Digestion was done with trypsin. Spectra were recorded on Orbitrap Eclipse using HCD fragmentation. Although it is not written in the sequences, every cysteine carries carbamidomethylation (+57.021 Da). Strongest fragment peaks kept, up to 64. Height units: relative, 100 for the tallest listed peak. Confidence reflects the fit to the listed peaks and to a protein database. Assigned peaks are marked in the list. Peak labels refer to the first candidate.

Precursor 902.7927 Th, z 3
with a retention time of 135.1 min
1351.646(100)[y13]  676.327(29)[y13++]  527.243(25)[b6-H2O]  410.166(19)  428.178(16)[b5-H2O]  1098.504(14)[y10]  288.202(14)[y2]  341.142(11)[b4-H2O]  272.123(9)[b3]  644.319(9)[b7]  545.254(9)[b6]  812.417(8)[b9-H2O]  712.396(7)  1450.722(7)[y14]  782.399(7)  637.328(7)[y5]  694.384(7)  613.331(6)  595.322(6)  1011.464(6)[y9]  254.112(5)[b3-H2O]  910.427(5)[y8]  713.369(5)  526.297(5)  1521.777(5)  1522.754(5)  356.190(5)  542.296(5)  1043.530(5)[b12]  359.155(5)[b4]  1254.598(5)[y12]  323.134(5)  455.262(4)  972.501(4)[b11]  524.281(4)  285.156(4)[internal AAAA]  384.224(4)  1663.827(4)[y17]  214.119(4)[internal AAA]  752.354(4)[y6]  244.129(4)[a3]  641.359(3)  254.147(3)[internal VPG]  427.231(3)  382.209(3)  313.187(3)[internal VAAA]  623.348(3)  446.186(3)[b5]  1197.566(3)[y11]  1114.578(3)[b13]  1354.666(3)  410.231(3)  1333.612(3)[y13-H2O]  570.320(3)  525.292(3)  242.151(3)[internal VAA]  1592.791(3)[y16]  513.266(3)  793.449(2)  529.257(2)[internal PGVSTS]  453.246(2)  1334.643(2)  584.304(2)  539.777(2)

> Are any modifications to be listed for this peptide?
Yes. Modification entry: acetylation on the N-terminus.

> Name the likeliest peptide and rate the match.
{"[Acetyl]-AASSSVVSVAAAAAAVPGVSTSADFSDLR": "very strong, 99%"}